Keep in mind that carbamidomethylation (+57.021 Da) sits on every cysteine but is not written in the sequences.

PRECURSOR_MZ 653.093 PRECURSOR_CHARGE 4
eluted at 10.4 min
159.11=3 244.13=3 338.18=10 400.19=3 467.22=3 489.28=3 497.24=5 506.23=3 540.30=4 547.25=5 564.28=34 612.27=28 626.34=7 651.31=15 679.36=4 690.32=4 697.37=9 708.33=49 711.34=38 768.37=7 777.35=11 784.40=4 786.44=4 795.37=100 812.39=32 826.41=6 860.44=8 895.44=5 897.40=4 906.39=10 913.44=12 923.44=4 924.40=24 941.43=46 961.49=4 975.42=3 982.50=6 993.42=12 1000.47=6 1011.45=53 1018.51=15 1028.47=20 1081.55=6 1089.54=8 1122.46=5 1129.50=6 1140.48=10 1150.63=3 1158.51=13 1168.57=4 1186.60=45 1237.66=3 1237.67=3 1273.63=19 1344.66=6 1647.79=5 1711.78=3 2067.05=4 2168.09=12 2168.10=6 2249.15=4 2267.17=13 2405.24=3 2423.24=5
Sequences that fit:
1. SVGVVTTTRVQHASPAGTYAHTVNR, probability 99%
Calculated mass: 2608.3470 Da
Backbone bonds with an ion: 15 of 24
Measured neutral mass: 2608.343 Da
Peak labels:
159.11=3[a2] 244.13=3[b3] 338.18=10[internal HTV] 400.19=3[?] 467.22=3[?] 489.28=3[y4] 497.24=5[?] 506.23=3[?] 540.30=4[?] 547.25=5[?] 564.28=34[?] 612.27=28[?] 626.34=7[y5] 651.31=15[?] 679.36=4[?] 690.32=4[?] 697.37=9[y6] 708.33=49[?] 711.34=38[?] 768.37=7[?] 777.35=11[?] 784.40=4[?] 786.44=4[?] 795.37=100[?] 812.39=32[?] 826.41=6[?] 860.44=8[y7] 895.44=5[?] 897.40=4[?] 906.39=10[?] 913.44=12[?] 923.44=4[?] 924.40=24[?] 941.43=46[?] 961.49=4[y8] 975.42=3[?] 982.50=6[?] 993.42=12[?] 1000.47=6[?] 1011.45=53[?] 1018.51=15[y9] 1028.47=20[?] 1081.55=6[?] 1089.54=8[y10] 1122.46=5[?] 1129.50=6[?] 1140.48=10[?] 1150.63=3[?] 1158.51=13[?] 1168.57=4[?] 1186.60=45[y11] 1237.66=3[?] 1237.67=3[?] 1273.63=19[y12] 1344.66=6[y13] 1647.79=5[?] 1711.78=3[?] 2067.05=4[y19] 2168.09=12[y20] 2168.10=6[?] 2249.15=4[y21-H2O] 2267.17=13[y21] 2405.24=3[y23-H2O] 2423.24=5[y23]

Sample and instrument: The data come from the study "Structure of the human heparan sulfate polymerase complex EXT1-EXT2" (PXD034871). Material from Homo sapiens was analysed. Sample conditions: strain: FreeStyle 293-F; material: purified recombinant protein complex (EXT1-EXT2); genotype: co-expression of N-terminally truncated EXT1 and EXT2 (His-tagged, secreted); extract: in-gel trypsin digest. The peptides come from proteins digested with trypsin. Instrument used: Q Exactive.